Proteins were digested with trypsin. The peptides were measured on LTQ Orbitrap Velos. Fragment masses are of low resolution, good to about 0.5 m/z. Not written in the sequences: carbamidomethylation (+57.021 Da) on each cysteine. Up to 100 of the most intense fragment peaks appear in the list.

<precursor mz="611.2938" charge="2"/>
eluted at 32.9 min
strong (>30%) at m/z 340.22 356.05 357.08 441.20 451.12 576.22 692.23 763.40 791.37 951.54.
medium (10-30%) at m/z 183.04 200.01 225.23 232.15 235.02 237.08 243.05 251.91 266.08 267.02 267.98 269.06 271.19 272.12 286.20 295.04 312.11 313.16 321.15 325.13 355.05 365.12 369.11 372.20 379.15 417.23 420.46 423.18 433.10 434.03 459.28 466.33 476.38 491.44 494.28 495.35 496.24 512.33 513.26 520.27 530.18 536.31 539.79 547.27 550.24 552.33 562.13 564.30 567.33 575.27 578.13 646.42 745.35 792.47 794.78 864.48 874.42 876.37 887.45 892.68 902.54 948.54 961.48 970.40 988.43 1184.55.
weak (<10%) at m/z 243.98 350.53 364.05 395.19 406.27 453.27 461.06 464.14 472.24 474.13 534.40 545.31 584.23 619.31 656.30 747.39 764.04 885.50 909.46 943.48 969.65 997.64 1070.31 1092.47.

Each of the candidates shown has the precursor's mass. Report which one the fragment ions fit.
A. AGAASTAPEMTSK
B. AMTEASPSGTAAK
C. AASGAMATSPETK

A

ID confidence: 0.99
Peak labels:
b4 271.19
b5-H2O 340.22
b6-H2O 441.20
b6 459.28
y4 466.33
y9^2 476.38
b7-H2O 512.33
y12^2 576.22
y6 692.23
y7-H2O 745.35
y7 763.40
y8 864.48
b10 887.45
y9 951.54
b11 988.43